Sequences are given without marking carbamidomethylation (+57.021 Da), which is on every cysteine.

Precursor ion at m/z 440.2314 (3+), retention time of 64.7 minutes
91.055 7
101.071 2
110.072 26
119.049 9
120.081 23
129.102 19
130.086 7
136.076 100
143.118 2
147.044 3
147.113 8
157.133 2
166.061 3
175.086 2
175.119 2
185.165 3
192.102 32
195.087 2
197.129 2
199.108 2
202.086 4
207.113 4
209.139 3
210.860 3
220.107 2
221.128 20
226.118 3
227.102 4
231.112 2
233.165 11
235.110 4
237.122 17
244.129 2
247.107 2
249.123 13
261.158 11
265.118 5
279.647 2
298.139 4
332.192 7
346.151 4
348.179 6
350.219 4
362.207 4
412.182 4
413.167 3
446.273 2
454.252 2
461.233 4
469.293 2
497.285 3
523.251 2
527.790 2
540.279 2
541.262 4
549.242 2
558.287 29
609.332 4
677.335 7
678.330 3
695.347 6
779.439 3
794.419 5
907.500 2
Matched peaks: 110.072 (Imm-H); 120.081 (Imm-F); 129.102 (y1-H2O); 130.086 (y1-NH3); 136.076 (Imm-Y); 147.113 (y1); 199.108 (int(PE-CO)); 221.128 (int(TF-CO)); 227.102 (int(PE)); 231.112 (int(TF-H2O)); 237.122 (a2); 244.129 (y2-NH3); 247.107 (b2-H2O); 249.123 (int(TF)); 261.158 (y2); 265.118 (b2); 279.647 (y5 2+); 298.139 (int(PEA)); 332.192 (y3); 348.179 (y6 2+); 350.219 (int(LVH)); 362.207 (int(TFL)); 412.182 (b3); 454.252 (y8 2+); 461.233 (y4); 497.285 (int(FLVH)); 527.790 (y9 2+); 540.279 (y5-H2O); 541.262 (y5-NH3); 558.287 (y5); 677.335 (y6-H2O); 695.347 (y6); 794.419 (y7); 907.500 (y8)
Suggested sequence: YTFLVHPEANK [firm]
Molecular formula: C62H91N15O17
Mass error: +0.5 ppm
Explained intensity: 73%
Cleavages seen: 9 of 10
Measured neutral mass: 1317.672 Da
Order taken from the database: Y1-T2

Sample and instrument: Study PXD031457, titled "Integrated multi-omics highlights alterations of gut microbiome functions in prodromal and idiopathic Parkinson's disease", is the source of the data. Sample details: organism: human gut metagenome; material: feces; clinical group: idiopathic REM sleep behaviour disorder. Protease for the digest: trypsin. Measurements were performed with Q Exactive HF as the instrument.